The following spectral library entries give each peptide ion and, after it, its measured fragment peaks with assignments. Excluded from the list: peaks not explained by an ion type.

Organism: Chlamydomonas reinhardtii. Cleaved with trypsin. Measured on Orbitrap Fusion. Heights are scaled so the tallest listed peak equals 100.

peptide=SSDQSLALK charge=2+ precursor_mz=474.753
129.102 <36>(y1-H2O) 130.086 <30>(y1-NH3) 147.076 <47>(a2) 147.113 <32>(y1) 175.071 <50>(b2) 260.197 <50>(y2)
272.087 <22>(b3-H2O) 331.234 <36>(y3) 444.317 <19>(y4) 531.350 <57>(y5) 642.383 <30>(y6-NH3) 659.408 <53>(y6)
774.433 <100>(y7)
Confidence: 99%

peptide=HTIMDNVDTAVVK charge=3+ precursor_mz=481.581
147.113 <47>(y1) 173.128 <32>(y3^2+) 239.114 <29>(b2) 272.160 <26>(int TAV) 352.197 <51>(b3) 483.238 <45>(b4)
517.334 <50>(y5) 598.266 <40>(b5) 632.360 <100>(y6) 712.307 <29>(b6)
Confidence: 99%

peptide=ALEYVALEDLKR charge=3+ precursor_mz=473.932
136.076 <23>(imm Y) 157.133 <88>(a2) 175.119 <13>(y1) 185.128 <31>(b2) 265.118 <33>(int EY-CO) 275.102 <21>(int EY-H2O)
293.113 <21>(int EY) 314.171 <14>(b3) 387.229 <32>(y6^2+) 416.298 <19>(y3) 422.747 <23>(y7^2+) 472.282 <15>(y8^2+)
531.324 <19>(y4) 553.812 <22>(y9^2+) 609.329 <25>(y10-H2O^2+) 618.334 <27>(y10^2+) 618.836 <29>(y10^2+ M+1) 660.367 <46>(y5)
773.451 <38>(y6) 844.489 <100>(y7) 943.556 <28>(y8)
Confidence: 99%

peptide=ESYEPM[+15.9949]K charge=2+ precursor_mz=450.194
136.076 <94>(imm Y) 189.087 <7>(a2) 199.071 <6>(b2-H2O) 245.095 <22>(int PM[+15.9949]) 265.118 <9>(int YE-CO) 293.113 <13>(int YE)
294.147 <7>(y2) 327.202 <32>(y3-CH4SO) 391.201 <100>(y3) 502.233 <9>(y4-H2O) 520.245 <15>(y4) 683.306 <9>(y5)
Confidence: 99%